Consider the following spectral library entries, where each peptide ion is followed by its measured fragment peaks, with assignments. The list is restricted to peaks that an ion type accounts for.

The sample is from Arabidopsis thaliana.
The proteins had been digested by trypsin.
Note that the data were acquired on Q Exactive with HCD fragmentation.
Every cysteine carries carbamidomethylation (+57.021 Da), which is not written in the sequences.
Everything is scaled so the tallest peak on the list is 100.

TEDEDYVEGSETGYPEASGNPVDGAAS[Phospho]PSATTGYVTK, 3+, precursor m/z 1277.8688
312.157 10 int(PVD)
347.228 22 y3+
357.177 8 int(PSAT)
385.170 7 int(PEAS)
556.238 19 int(PEASGN)
567.316 16 y5+
668.363 17 y6+
704.338 10 y15-H3PO4++
735.248 9 b6-H2O+
753.254 15 b6+
753.336 17 y15++
769.413 26 y7+
802.403 19 y17-H3PO4++
834.319 18 b7-H2O+
840.450 11 y8+
851.392 28 y17++
851.893 36 y17++ isotope
852.317 9 b7+
936.920 9 y19++
980.436 8 y20++
981.366 15 b8+
1024.530 58 y10+
1080.018 29 y23-H3PO4++
1120.002 10 y23-H2O++
1129.003 100 y23++
1190.044 16 y25-H3PO4++
1191.533 23 y11+
1239.044 10 y25++
1292.656 17 y14-H3PO4+
1390.636 32 y14+
1412.551 10 b13+
1557.591 29 b14-H2O+
1575.596 59 b14+
1603.801 16 y17-H3PO4+
1701.765 18 y17+
2130.838 10 b20+
Probability: 99%